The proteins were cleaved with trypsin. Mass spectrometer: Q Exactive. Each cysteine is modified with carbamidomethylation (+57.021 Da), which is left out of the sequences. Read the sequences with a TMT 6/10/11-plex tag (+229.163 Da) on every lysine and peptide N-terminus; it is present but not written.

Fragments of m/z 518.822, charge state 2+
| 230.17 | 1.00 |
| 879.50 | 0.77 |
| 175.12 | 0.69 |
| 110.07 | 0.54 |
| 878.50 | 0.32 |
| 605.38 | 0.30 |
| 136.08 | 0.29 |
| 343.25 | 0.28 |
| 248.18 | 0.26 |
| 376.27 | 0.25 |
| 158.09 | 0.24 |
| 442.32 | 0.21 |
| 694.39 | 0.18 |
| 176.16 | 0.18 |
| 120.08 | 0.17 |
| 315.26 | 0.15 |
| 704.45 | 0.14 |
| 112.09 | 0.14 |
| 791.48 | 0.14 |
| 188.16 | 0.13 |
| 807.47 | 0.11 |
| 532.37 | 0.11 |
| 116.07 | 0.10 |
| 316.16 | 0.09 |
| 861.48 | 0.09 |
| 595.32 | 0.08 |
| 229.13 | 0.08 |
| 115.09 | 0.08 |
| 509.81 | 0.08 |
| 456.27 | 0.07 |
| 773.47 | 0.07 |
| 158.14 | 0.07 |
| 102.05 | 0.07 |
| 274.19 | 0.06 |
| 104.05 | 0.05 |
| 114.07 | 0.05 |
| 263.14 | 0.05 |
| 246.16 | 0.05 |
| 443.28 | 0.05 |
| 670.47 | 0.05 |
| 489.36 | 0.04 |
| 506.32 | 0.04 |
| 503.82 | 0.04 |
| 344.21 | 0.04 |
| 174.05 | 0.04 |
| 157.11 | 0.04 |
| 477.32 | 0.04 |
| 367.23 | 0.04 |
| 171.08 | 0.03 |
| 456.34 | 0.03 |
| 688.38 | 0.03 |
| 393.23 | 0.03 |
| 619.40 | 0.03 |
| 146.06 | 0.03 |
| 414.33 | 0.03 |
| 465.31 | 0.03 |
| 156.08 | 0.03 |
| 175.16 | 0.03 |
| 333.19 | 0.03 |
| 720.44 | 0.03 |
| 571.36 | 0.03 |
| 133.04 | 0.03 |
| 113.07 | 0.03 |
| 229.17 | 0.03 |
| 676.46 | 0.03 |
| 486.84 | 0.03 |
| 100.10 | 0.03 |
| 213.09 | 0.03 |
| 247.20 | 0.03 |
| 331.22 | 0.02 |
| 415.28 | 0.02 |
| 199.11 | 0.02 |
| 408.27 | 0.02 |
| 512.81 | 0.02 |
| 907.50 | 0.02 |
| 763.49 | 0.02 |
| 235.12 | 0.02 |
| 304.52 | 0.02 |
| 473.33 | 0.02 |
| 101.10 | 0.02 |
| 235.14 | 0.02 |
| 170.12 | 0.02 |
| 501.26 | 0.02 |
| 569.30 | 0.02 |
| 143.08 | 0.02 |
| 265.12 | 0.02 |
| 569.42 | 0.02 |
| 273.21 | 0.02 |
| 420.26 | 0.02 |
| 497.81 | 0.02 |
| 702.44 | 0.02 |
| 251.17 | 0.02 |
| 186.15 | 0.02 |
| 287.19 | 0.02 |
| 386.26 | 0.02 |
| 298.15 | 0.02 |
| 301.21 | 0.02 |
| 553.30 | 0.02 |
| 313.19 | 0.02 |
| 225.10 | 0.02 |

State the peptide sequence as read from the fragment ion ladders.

Precursor m/z = 518.822, charge = 2+, neutral mass = 1035.629 Da.

y ions read from the C-terminal end; the starting point is water plus a proton (19.018):
y1 175.12: +156.10 = R
y2 246.16: +71.04 = A
y3 333.19: +87.03 = S
y5 595.32: +262.13 = a mass that would fit V + Y
y6 694.39: +99.07 = V
Gap from the last y ion to MH+: 342.25 = L/I with the terminal +229.16

Reading the b ions from the N-terminus, with a proton (1.007) as the start:
b1 343.25: +342.24 = L/I with the terminal +229.16
b2 442.32: +99.07 = V
b3 605.38: +163.06 = Y
b4 704.45: +99.07 = V
b5 791.48: +87.03 = S
The last b ion falls 227.15 short of MH+ minus water, which corresponds to a mass that would fit A + R, or L/I + N, or Q + V

Record: peptide LVYVSAR, matched; mass 1035.628 Da, calculated. These steps cannot tell L from I.

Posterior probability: 95%
Fragment matches:
ion	m/z
y1	175.12
y2	246.16
y3	333.19
y5	595.32
y6	694.39
b1	343.25
b2	442.32
b3	605.38
b4	704.45
b5	791.48
y1-H2O	157.11
y1-NH3	158.09
y2-NH3	229.13
y3-NH3	316.16
b5-H2O	773.47
a1	315.26
a2	414.33
a4	676.46
a5	763.49
precursor-H2O++	509.81
immonium R-NH3	112.09
immonium Y	136.08
cleaved tag	230.17